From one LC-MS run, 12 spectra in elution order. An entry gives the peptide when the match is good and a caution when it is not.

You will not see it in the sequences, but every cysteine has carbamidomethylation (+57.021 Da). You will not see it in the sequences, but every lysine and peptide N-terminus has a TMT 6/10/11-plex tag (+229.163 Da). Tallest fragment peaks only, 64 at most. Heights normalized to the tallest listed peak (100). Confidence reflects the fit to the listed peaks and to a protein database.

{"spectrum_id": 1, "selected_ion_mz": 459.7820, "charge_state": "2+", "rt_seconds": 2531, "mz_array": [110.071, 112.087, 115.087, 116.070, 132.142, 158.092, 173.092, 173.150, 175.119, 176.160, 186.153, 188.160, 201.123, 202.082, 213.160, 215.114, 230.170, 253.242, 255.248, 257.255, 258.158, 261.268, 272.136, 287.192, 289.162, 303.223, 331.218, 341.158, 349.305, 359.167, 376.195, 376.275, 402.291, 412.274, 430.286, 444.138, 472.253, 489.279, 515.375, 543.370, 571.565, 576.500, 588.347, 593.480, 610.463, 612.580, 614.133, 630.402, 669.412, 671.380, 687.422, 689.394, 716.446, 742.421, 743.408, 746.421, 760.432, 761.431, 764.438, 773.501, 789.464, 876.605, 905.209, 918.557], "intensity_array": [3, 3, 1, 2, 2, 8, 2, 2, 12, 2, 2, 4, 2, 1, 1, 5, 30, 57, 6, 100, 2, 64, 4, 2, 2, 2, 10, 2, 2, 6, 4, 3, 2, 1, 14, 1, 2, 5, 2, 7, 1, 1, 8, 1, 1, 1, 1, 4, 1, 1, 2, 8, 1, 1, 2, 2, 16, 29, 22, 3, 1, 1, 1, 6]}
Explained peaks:
175.119 → y1 +R
289.162 → y3 +GG
376.195 → y4 +S
489.279 → y5 +I
588.347 → y6 +V
331.218 → b1 +T
430.286 → b2 +V
543.370 → b3 +I
630.402 → b4 +S
687.422 → b5 +G
158.092 → y1-NH3
215.114 → y2-NH3
272.136 → y3-NH3
359.167 → y4-NH3
472.253 → y5-NH3
412.274 → b2-H2O
669.412 → b5-H2O
303.223 → a1
402.291 → a2
515.375 → a3
918.557 → p
202.082 → internal SGG
112.087 → Imm-R-NH3
230.170 → intact tag
Putative peptide: TVISGGR
How sure: good
Intensity explained: 28%
Precursor neutral mass: 917.549 Da

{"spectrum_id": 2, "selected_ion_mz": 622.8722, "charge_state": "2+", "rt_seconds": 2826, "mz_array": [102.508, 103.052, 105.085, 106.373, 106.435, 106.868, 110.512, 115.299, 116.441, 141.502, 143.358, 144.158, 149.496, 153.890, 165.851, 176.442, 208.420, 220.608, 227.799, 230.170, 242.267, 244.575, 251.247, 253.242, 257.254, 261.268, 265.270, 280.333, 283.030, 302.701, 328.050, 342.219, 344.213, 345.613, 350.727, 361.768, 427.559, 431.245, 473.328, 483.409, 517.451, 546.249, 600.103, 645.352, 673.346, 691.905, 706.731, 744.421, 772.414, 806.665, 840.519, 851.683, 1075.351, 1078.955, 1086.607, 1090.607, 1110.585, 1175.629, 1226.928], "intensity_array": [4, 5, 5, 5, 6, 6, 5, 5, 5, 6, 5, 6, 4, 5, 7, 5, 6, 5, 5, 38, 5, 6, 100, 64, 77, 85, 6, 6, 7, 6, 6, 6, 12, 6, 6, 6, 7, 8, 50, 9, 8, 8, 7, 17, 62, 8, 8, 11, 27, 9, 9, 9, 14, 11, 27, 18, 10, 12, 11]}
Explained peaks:
473.328 → y2 +PK
344.213 → b1 +N
431.245 → b2 +S
673.346 → b5 +AGN
772.414 → b6 +V
645.352 → a5
744.421 → a6
230.170 → intact tag
Putative peptide: NSAGNVPK
How sure: tentative
Precursor neutral mass: 1243.730 Da

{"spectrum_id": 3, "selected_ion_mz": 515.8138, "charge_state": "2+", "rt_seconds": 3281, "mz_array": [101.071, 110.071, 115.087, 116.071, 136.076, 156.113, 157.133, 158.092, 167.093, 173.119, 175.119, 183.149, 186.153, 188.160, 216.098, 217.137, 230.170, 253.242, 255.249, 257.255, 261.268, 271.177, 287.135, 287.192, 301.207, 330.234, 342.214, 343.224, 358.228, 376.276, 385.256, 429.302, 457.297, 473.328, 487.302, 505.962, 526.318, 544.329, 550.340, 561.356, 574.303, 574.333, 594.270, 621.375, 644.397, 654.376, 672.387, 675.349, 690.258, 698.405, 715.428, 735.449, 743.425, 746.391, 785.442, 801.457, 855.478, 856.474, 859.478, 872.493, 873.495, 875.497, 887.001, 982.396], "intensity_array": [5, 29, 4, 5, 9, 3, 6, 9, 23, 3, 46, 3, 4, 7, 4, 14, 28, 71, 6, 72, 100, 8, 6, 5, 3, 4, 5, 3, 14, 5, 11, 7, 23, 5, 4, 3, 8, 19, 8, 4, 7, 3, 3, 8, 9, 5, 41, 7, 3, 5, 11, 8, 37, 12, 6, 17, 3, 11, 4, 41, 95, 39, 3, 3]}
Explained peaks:
175.119 → y1 +R
487.302 → y4 +QAL
574.333 → y5 +S
287.192 → b1 +G
358.228 → b2 +A
457.297 → b3 +V
544.329 → b4 +S
672.387 → b5 +Q
743.425 → b6 +A
158.092 → y1-NH3
271.177 → y2-NH3
342.214 → y3-NH3
526.318 → b4-H2O
654.376 → b5-H2O
330.234 → a2
429.302 → a3
644.397 → a5
715.428 → a6
287.135 → internal SQA
101.071 → Imm-Q
230.170 → intact tag
Putative peptide: GAVSQALR
How sure: good
Intensity explained: 30%
Precursor neutral mass: 1029.613 Da

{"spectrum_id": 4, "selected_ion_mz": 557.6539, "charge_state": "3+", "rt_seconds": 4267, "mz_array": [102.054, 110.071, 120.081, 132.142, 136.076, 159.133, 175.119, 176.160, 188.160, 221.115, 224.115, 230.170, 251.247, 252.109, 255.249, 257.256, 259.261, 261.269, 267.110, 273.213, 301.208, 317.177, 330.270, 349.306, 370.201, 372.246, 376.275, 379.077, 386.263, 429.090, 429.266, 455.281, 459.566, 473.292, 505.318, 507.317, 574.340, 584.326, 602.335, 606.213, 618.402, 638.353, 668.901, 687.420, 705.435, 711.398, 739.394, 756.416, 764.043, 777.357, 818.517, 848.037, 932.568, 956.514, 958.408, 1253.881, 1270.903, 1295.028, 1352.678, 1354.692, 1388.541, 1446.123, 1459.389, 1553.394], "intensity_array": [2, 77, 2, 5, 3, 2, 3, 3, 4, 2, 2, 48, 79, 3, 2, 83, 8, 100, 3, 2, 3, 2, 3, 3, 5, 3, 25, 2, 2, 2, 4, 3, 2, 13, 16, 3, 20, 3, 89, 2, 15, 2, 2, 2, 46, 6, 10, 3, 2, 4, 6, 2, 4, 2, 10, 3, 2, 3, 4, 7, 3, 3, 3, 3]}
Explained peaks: none made
Putative peptide: none found
Precursor neutral mass: 1669.940 Da

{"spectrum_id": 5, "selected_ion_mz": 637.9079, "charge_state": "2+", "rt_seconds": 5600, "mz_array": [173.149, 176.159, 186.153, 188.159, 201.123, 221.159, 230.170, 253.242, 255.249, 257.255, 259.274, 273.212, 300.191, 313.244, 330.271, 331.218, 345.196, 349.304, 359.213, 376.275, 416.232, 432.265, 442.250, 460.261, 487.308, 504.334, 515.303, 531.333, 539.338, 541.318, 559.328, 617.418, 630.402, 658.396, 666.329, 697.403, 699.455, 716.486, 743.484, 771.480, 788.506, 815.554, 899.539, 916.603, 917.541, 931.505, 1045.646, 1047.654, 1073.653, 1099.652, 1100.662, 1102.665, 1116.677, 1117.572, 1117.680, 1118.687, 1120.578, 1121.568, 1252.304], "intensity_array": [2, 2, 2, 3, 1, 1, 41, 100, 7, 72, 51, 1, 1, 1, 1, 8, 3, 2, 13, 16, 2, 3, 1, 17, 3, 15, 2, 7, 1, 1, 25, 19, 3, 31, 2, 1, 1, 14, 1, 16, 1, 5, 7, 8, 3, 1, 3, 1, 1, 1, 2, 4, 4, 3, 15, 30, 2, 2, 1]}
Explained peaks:
376.275 → y1 +K
504.334 → y2 +Q
617.418 → y3 +L
716.486 → y4 +V
815.554 → y5 +V
916.603 → y6 +T
359.213 → b1 +E
460.261 → b2 +T
559.328 → b3 +V
658.396 → b4 +V
771.480 → b5 +L
899.539 → b6 +Q
487.308 → y2-NH3
699.455 → y4-NH3
442.250 → b2-H2O
541.318 → b3-H2O
331.218 → a1
432.265 → a2
531.333 → a3
630.402 → a4
743.484 → a5
300.191 → internal TVV
230.170 → intact tag
Putative peptide: ETVVLQK
How sure: good
Intensity explained: 44%
Precursor neutral mass: 1273.801 Da

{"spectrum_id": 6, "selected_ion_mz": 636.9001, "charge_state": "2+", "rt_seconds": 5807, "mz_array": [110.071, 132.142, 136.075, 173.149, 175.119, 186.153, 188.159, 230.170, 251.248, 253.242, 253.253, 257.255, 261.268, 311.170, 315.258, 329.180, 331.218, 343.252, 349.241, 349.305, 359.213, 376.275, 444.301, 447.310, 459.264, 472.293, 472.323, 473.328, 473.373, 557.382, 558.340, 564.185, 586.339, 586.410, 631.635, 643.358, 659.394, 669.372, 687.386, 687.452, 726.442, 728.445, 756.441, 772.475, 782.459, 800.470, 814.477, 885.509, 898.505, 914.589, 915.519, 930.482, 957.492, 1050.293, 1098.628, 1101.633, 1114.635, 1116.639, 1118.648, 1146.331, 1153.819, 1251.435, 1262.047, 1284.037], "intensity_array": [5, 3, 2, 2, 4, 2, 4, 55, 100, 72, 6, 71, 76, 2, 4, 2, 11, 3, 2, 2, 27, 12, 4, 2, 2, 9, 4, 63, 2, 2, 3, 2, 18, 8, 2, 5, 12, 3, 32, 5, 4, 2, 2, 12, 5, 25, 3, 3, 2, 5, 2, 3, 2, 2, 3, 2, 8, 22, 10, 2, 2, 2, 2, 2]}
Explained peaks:
376.275 → y1 +K
473.328 → y2 +P
586.410 → y3 +L
914.589 → y6 +LNT
359.213 → b1 +E
472.293 → b2 +L
586.339 → b3 +N
687.386 → b4 +T
800.470 → b5 +L
669.372 → b4-H2O
782.459 → b5-H2O
331.218 → a1
444.301 → a2
558.340 → a3
659.394 → a4
772.475 → a5
311.170 → internal LNT-H2O
329.180 → internal LNT
230.170 → intact tag
Putative peptide: ELNTLPK
How sure: good
Intensity explained: 40%
Precursor neutral mass: 1271.786 Da

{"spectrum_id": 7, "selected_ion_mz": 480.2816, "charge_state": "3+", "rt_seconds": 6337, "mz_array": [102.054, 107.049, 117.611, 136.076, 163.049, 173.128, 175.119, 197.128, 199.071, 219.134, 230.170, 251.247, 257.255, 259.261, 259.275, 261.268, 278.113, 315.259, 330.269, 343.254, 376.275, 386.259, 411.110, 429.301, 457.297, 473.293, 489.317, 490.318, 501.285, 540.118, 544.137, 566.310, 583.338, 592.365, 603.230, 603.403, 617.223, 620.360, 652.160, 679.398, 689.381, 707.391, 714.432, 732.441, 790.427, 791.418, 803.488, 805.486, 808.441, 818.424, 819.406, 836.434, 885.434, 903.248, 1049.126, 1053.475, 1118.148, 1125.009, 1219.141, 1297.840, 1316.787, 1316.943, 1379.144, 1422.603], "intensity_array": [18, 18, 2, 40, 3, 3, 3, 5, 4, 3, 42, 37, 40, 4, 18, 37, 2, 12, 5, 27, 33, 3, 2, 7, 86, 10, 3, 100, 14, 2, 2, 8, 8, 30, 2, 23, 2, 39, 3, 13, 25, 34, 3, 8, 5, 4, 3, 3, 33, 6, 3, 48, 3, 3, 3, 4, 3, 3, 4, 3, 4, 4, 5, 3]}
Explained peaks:
376.275 → y1 +K
490.318 → y2 +N
603.403 → y3 +I
732.441 → y4 +E
343.254 → b1 +L
457.297 → b2 +N
620.360 → b3 +Y
707.391 → b4 +S
836.434 → b5 +E
473.293 → y2-NH3
714.432 → y4-H2O
689.381 → b4-H2O
818.424 → b5-H2O
819.406 → b5-NH3
315.259 → a1
429.301 → a2
592.365 → a3
679.398 → a4
808.441 → a5
278.113 → internal NY
102.054 → Imm-E
136.076 → Imm-Y
230.170 → intact tag
Putative peptide: LNYSEINK
How sure: firm
Intensity explained: 69%
Precursor neutral mass: 1437.823 Da

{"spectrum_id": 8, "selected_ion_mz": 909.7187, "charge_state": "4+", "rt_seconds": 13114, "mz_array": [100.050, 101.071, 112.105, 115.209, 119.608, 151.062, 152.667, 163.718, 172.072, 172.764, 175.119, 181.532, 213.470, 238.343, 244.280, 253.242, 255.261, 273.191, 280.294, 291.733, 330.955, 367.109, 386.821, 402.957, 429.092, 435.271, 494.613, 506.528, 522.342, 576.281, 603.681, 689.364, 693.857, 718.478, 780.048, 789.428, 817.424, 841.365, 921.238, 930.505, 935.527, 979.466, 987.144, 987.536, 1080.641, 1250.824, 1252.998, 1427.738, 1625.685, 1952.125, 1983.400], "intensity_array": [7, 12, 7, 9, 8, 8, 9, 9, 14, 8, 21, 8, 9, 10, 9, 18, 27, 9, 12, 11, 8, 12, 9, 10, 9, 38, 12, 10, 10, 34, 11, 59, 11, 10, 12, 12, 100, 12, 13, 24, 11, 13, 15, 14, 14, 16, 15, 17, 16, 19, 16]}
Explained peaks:
175.119 → y1 +R
435.271 → y3 +FI
576.281 → b2 +CW
689.364 → b3 +L
817.424 → b4 +Q
930.505 → b5 +L
987.536 → b6 +G
789.428 → a4
101.071 → Imm-Q
Putative peptide: CWLQLGNAENALTDAEEALREDKDFIR
How sure: good
Intensity explained: 39%
Precursor neutral mass: 3634.846 Da

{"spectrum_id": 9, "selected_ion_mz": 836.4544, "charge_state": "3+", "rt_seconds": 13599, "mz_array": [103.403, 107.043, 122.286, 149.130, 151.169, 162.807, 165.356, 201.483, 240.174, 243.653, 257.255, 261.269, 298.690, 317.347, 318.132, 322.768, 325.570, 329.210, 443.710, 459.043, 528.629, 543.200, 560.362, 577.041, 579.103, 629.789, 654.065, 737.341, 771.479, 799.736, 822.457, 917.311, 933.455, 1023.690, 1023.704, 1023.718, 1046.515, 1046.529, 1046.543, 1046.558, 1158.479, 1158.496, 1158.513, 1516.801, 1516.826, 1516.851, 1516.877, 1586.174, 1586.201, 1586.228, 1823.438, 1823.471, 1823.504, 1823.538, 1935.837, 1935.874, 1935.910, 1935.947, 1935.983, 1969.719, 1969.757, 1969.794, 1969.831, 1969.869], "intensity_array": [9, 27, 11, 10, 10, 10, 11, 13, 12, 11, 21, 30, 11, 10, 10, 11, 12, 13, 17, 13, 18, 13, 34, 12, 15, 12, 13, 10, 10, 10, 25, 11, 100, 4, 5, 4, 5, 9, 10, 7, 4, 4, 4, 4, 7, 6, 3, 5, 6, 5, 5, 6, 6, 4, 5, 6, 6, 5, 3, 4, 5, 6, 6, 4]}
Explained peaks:
560.362 → y3 +PSK
822.457 → y5 +FD
933.455 → b6
1046.543 → b7 +I
Putative peptide: VLDTCDIVVDVGGIFDPSK
How sure: speculative
Precursor neutral mass: 2506.341 Da

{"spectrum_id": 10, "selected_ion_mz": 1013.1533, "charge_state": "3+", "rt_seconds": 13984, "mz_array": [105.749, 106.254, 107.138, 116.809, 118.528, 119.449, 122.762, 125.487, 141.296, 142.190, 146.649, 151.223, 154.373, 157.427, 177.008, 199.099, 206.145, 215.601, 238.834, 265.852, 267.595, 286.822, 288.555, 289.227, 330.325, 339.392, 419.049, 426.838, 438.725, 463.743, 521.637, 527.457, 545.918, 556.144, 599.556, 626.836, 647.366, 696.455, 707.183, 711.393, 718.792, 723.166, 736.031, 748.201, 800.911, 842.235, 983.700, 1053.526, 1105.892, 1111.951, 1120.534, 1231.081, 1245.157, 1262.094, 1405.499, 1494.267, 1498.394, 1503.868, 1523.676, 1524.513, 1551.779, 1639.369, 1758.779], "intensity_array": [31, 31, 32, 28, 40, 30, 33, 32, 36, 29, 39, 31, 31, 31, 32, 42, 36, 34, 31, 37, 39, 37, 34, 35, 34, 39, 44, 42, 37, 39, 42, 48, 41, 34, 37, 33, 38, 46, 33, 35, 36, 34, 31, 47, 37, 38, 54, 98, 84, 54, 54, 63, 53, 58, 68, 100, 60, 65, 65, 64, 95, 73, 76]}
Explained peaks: none made
Putative peptide: unassigned
Precursor neutral mass: 3036.438 Da

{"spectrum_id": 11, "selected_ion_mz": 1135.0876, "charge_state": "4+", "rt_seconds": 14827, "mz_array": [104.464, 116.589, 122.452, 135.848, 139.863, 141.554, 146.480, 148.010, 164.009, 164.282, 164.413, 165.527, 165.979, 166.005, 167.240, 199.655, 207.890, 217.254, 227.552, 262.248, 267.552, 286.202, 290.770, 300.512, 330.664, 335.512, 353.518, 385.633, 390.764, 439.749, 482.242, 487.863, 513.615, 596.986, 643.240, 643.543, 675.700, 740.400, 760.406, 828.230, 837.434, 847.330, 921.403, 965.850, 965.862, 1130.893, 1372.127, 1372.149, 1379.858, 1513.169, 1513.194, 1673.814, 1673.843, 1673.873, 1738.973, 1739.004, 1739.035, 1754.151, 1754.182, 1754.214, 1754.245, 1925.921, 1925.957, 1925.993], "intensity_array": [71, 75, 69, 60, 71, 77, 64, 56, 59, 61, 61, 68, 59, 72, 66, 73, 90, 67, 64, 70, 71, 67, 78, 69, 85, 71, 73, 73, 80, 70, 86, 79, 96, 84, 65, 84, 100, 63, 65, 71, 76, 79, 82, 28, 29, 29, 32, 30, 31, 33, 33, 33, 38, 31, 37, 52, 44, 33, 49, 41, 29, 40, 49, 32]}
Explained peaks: none made
Putative peptide: no confident match
Precursor neutral mass: 4536.321 Da

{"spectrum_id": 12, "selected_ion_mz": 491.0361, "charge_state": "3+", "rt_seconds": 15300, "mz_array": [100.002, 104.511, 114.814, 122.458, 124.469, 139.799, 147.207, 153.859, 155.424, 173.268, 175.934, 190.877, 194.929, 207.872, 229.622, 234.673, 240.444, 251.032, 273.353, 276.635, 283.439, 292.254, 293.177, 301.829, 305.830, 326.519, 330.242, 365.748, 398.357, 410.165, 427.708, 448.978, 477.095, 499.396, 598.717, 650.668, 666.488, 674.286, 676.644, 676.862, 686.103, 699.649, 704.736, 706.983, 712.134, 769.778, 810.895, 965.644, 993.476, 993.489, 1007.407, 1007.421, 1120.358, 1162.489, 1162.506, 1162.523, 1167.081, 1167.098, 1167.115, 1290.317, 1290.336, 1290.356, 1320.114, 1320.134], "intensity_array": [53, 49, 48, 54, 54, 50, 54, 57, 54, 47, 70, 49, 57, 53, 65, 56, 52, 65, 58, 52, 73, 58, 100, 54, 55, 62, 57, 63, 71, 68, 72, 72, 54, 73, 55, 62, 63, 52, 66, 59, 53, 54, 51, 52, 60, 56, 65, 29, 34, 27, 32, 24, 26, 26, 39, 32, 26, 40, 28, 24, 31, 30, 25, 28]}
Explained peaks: none made
Putative peptide: no confident match
Precursor neutral mass: 1470.086 Da

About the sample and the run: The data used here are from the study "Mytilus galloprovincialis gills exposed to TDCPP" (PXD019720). The sample comes from Mytilus galloprovincialis. Sample details: run type: fraction series; material: gills; mixed conditions: control, solvent control (acetone) and TDCPP 10 µg/L at 7 and 28 days; extract: high pH reversed-phase peptide fraction; fraction: fraction 5. Proteolysis was carried out with trypsin. Measurements were performed with LTQ Orbitrap Elite as the instrument.